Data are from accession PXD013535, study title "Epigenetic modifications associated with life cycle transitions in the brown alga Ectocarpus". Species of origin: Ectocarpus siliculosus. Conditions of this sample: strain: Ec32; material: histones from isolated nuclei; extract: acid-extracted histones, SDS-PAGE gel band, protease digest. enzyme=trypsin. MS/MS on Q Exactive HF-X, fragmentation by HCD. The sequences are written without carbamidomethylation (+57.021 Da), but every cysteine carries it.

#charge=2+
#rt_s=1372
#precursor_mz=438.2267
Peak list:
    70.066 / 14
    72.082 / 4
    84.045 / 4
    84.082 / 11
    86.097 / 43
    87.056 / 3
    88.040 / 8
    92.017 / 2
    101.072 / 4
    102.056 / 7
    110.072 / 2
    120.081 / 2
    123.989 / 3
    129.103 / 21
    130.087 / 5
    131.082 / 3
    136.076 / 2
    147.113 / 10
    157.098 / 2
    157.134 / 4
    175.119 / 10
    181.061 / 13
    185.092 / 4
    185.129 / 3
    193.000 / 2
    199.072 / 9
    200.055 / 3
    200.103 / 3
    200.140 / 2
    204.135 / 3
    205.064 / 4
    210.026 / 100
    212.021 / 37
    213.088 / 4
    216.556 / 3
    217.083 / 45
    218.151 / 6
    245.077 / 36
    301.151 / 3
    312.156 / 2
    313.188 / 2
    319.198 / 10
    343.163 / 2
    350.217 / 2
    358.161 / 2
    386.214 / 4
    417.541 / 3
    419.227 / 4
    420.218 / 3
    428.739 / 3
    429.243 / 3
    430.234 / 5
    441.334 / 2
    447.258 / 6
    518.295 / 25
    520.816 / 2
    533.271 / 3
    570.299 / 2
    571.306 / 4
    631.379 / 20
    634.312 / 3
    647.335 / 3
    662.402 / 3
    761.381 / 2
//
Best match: DELAQTAK, 99%
Modified residues: none
Elemental formula: C36H62N10O15
Calculated monoisotopic mass: 874.4396 Da
Precursor error: -0.9 ppm
Share of listed intensity explained: 49%
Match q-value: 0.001
Protein match: Fructose-bisphosphate aldolase (FBA1, D7FNZ9)
Neutral mass: 874.439 Da
Residues whose order the peaks leave open: D1-E2
Fragment ions:
- y1, 147.113
- y2, 218.151
- y3, 319.198
- y4, 447.258
- y5, 518.295
- y6, 631.379
- b2, 245.077
- b3, 358.161
- y1-H2O, 129.103
- y1-NH3, 130.087
- y2-H2O, 200.140
- y4-H2O, 429.243
- y4-NH3, 430.234
- a1, 88.040
- a2, 217.083
- internal AQT, 301.151
- internal LAQ, 313.188
- immonium E-H2O, 84.045
- immonium K-NH3, 84.082
- immonium L/I, 86.097
- immonium Q, 101.072
- immonium E, 102.056